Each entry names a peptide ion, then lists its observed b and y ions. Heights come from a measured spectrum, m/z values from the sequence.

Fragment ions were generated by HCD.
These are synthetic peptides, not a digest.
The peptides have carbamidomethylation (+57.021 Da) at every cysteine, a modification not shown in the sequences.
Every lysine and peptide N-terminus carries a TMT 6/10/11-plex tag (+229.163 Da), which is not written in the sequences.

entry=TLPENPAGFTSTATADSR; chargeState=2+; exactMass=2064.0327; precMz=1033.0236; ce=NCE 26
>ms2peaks
  262.151  100 "y2"
  444.302  88 "b2"
  784.440  27 "b5"
  331.218  24 "b1"
  670.397  19 "b4"
  1281.607  18 "y13"
  1621.745  18 "y16"
  867.918  12 "y17^2"
  811.376  10 "y16^2"
  1803.896  9 "b16"
  909.427  7 "y9"
  1395.650  7 "y14"
  952.530  6 "b7"
  1113.517  6 "y11"
  175.119  5 "y1"
  377.178  4 "y3"
  448.215  4 "y4"
  549.263  4 "y5"
  808.380  4 "y8"
  1156.620  4 "b9"
  620.300  3 "y6"
  721.348  2 "y7"
  1009.552  2 "b8"
  1184.554  2 "y12"
  1257.668  2 "b10"
  881.493  1 "b6"

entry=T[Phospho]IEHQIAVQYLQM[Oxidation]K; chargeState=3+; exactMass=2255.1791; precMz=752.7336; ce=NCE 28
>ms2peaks
  551.778  100 "b7^2"
  665.342  66 "b9^2"
  459.718  64 "b5^2"
  516.260  50 "b6^2"
  601.313  39 "b8^2"
  651.370  36 "y3"
  746.874  30 "b10^2"
  376.276  29 "y1"
  764.454  24 "y4"
  927.517  21 "y5"
  523.311  20 "y2"
  1055.576  17 "y6"
  790.370  9 "b4"
  1225.681  8 "y8"
  395.689  7 "b4^2"
  803.416  7 "b11^2"
  528.292  6 "y6^2"
  653.311  6 "b3"
  1154.644  6 "y7"
  411.184  5 "b1"
  326.189  4 "y3^2"
  382.731  4 "y4^2"
  1102.550  4 "b7"
  464.262  3 "y5^2"
  867.445  3 "b12^2"
  923.508  3 "y13^2"

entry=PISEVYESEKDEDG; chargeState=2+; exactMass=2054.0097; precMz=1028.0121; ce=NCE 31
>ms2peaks
  990.496  100 "b13^2"
  868.461  68 "b11^2"
  656.382  60 "b4"
  440.307  53 "b2"
  755.450  40 "b5"
  1008.468  35 "y7"
  1300.574  32 "y9"
  527.339  27 "b3"
  792.394  26 "y5"
  1047.556  24 "b7"
  932.983  21 "b12^2"
  810.948  20 "b10^2"
  918.513  14 "b6"

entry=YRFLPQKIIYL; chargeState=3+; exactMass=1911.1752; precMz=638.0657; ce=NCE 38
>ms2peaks
  696.432  100 "b7^2"
  752.974  81 "b8^2"
  295.165  67 "y2"
  809.516  58 "b9^2"
  275.171  32 "b2^2"
  682.431  21 "y9^2"
  405.247  19 "b4^2"
  517.803  16 "b6^2"
  1103.703  16 "y7"
  132.102  11 "y1"
  1034.599  9 "b6"
  348.705  7 "b3^2"
  453.774  7 "b5^2"
  393.234  5 "b1"
  891.048  5 "b10^2"
  552.355  4 "y7^2"
  760.482  4 "y10^2"
  1216.787  4 "y8"

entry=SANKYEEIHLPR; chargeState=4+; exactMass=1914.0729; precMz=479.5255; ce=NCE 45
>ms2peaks
  430.274  100 "b4^2"
  272.172  90 "y2"
  175.119  80 "y1"
  385.256  52 "y3"
  522.315  46 "y4"
  576.327  46 "b6^2"
  388.239  34 "b2"
  261.661  31 "y4^2"
  511.805  29 "b5^2"
  640.848  25 "b7^2"
  317.202  24 "b1"
  502.282  21 "b3"
  635.399  11 "y5"
  764.441  7 "y6"
  893.484  5 "y7"
  318.203  4 "y5^2"
  697.390  2 "b8^2"
  1056.547  2 "y8"
  193.132  1 "y3^2"

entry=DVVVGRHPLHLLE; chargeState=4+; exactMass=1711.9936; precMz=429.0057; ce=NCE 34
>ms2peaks
  601.864  100 "b9^2"
  670.393  36 "b10^2"
  444.266  35 "b2"
  345.197  28 "b1"
  148.060  21 "y1"
  496.796  20 "b7^2"
  428.266  13 "b6^2"
  447.265  12 "b10^3"
  543.334  11 "b3"
  545.322  11 "b8^2"
  261.145  5 "y2"
  585.841  3 "y10^2"
  511.287  2 "y4"
  536.307  2 "y9^2"
  642.402  2 "b4"
  855.525  2 "b6"
  331.533  1 "b7^3"
  361.216  1 "y6^2"
  484.959  1 "b11^3"

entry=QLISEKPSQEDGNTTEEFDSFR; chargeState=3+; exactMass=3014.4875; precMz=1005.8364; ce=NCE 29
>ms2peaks
  857.475  100 "b11^2"
  409.219  97 "y3"
  1302.560  87 "y11"
  579.368  71 "b6^2"
  358.229  52 "b1"
  471.313  45 "b2"
  1304.145  42 "b19^2"
  584.397  32 "b3"
  1216.556  32 "y19^2"
  799.961  29 "b10^2"
  1329.640  29 "y21^2"
  1858.773  29 "y16"
  175.119  26 "y1"
  1173.097  23 "b17^2"
  671.315  19 "y5"
  671.429  19 "b4"
  943.007  19 "b13^2"
  1273.098  19 "y20^2"
  1417.587  19 "y12"
  735.440  16 "b9^2"
  1421.195  16 "b21^2"
  1030.448  13 "y8"
  1157.729  13 "b6"
  1546.629  13 "y13"
  800.357  10 "y6"
  885.986  10 "b12^2"
  993.531  10 "b14^2"
  1131.495  10 "y9"
  120.081  6 "F immonium"
  322.187  6 "y2"
  524.246  6 "y4"
  929.400  6 "y7"
  1044.055  6 "b15^2"
  1246.631  6 "b18^2"
  627.895  3 "b7^2"
  929.890  3 "y16^2"
  1245.538  3 "y10"
  1347.661  3 "b20^2"
  1674.688  3 "y14"
  1761.720  3 "y15"

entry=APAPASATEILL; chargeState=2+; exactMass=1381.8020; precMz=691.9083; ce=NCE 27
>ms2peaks
  1025.547  100 "b9"
  1138.631  47 "b10"
  469.297  42 "b3"
  245.186  37 "y2"
  795.456  37 "b7"
  637.387  32 "b5"
  724.419  16 "b6"
  896.504  16 "b8"
  301.207  5 "b1"
  358.270  5 "y3"

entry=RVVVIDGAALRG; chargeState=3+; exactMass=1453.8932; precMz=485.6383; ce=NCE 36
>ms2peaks
  456.297  100 "b6^2"
  544.320  71 "y6"
  659.347  42 "y7"
  555.845  21 "b9^2"
  342.242  19 "b4^2"
  520.327  15 "b8^2"
  292.708  12 "b3^2"
  398.784  12 "b5^2"
  772.431  11 "y8"
  683.477  9 "b4"
  484.808  7 "b7^2"
  487.299  6 "y5"
  416.262  4 "y4"
  584.408  4 "b3"
  193.639  3 "b1^2"
  243.174  3 "b2^2"
  612.387  3 "b10^2"
  232.140  2 "y2"
  345.224  2 "y3"

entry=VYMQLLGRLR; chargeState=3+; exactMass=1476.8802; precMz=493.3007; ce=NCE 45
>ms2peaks
  492.302  100 "b2"
  329.239  70 "b1"
  175.119  42 "y1"
  623.342  38 "b3"
  751.401  20 "b4"
  288.203  9 "y2"
  501.326  8 "y4"
  614.410  8 "y5"
  575.332  5 "y9^2"
  727.494  5 "y6"
  493.800  4 "y8^2"
  307.708  3 "y5^2"
  855.552  3 "y7"
  864.485  3 "b5"
  251.166  2 "y4^2"
  364.250  2 "y6^2"
  428.280  2 "y7^2"
  986.593  2 "y8"
  1149.656  2 "y9"
  444.304  1 "y3"
  1034.591  1 "b7"

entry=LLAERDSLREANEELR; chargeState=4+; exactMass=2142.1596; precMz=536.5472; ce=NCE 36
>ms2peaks
  619.329  100 "b14^3"
  288.203  62 "y2"
  576.314  29 "b13^3"
  608.818  27 "y10^2"
  666.331  27 "y11^2"
  175.119  26 "y1"
  456.338  23 "b2"
  527.375  19 "b3"
  343.254  17 "b1"
  464.277  17 "b6^2"
  496.590  17 "y12^3"
  657.023  13 "b15^3"
  660.331  13 "y5"
  507.793  12 "b7^2"
  533.300  12 "b12^3"
  417.246  11 "y3"
  546.288  11 "y4"
  564.335  11 "b8^2"
  656.418  11 "b4"
  428.593  9 "b9^3"
  731.368  9 "y6"
  406.763  8 "b5^2"
  600.978  8 "y15^3"
  860.411  8 "y7"
  471.607  5 "b10^3"
  565.302  4 "y9^2"
  928.489  4 "b14^2"
  495.286  3 "b11^3"
  508.760  3 "y8^2"
  563.283  3 "y14^3"
  863.968  3 "b13^2"
  742.425  1 "b11^2"